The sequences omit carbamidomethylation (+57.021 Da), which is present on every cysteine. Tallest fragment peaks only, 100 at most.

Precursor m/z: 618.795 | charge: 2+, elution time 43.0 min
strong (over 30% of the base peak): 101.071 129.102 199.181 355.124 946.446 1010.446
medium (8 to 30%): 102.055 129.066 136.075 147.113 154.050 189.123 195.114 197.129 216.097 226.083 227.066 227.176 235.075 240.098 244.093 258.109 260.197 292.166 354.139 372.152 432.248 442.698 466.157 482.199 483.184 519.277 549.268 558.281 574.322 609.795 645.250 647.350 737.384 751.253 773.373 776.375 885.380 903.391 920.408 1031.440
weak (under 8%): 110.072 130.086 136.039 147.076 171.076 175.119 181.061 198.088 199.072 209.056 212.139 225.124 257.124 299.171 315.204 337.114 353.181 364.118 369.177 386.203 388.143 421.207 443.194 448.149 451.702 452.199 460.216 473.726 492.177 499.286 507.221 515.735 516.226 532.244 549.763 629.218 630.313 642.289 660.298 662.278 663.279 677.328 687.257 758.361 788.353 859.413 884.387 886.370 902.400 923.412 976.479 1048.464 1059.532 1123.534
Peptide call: QDQQYKEQLG, probability 0.99
Formula: C52H81N15O20
Calculated mass: 1235.5782 Da
Share of listed intensity explained: 35%
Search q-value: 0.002
Peptide ends: one end was not made by the enzyme
Order taken from the database: Q1-D2, K6-E7, L9-G10
Fragment annotation:
101.071 a1
102.055 imm(E)
136.075 imm(Y)
189.123 y2
216.097 a2
226.083 b2-H2O
227.066 b2-NH3
244.093 b2
299.171 y3-H2O
354.139 b3-H2O
355.124 b3-NH3
372.152 b3
386.203 int KEQ
421.207 int YKE
451.702 b7-H2O++
452.199 b7-NH3++
482.199 b4-H2O
483.184 b4-NH3
499.286 int KEQL
515.735 b8-H2O++
516.226 b8-NH3++
549.268 int QYKE
574.322 y5
609.795 precursor-H2O++
663.279 b5
737.384 y6
902.400 b7-H2O
903.391 b7-NH3
920.408 b7
976.479 y8-NH3
1031.440 b8-NH3
1048.464 b8

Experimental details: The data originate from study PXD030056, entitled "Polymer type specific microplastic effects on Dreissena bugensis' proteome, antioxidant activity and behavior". Species of origin: Dreissena rostriformis bugensis. The sample: material: digestive gland. The proteins underwent trypsin digestion. Instrument | Q Exactive HF-X.